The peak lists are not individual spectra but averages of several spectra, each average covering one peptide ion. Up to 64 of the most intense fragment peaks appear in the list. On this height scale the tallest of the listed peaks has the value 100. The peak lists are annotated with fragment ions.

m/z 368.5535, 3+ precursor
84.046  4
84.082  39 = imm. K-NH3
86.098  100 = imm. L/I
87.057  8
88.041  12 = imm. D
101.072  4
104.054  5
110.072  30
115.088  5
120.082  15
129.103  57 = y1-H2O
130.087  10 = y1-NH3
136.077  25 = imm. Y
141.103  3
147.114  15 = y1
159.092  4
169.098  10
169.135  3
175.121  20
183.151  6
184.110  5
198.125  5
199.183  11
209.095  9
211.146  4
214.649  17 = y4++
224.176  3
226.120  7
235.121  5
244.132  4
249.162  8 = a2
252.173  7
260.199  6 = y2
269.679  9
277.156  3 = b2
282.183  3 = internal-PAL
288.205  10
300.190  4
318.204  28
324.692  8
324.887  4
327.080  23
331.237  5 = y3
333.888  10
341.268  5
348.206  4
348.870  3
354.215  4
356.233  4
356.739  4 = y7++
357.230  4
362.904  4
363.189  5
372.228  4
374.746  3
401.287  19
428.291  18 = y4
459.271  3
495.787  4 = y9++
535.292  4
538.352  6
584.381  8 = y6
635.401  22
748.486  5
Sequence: LYDKGVPALK
Confidence: 0.99
Monoisotopic mass: 1102.6386 Da; Explained intensity: 47%; Bond coverage: 8 of 9; Source protein: N-acetyl-gamma-glutamyl-phosphate reductase (argC, P11446)

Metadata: Taxon: Escherichia coli. Which fragmentation method? HCD.